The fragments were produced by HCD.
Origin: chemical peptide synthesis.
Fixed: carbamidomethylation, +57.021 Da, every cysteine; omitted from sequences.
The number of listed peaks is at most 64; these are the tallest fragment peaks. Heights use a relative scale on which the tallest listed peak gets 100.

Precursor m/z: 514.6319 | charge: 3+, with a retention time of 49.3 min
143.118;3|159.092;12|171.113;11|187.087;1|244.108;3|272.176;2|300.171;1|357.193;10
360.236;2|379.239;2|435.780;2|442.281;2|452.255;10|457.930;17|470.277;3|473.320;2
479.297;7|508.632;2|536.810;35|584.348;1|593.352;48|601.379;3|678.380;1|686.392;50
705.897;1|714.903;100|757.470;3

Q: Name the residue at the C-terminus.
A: Arginine [R].

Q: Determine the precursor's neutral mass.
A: From (m/z − 1.00728) × 3 we get 1540.874 Da.

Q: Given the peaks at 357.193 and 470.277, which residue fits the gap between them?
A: The distance between the peaks is 113.084, which fits the residue mass of leucine or isoleucine (L/I), 113.084.

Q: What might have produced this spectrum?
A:
- IGWLDSLGVQLGKR	near certain

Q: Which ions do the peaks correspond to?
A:
y3 360.24
y4 473.32
y5 601.38
y7 757.47
y7++ 379.24
y8++ 435.78
y9++ 479.30
y10++ 536.81
y11++ 593.35
y12++ 686.39
y12+++ 457.93
y13++ 714.90
b2 171.11
b3 357.19
b4 470.28
y5-NH3 584.35
y13-H2O++ 705.90
a2 143.12
a4 442.28
precursor-H2O+++ 508.63
int GW 244.11
int WL-CO 272.18
int WL 300.17
Imm-W 159.09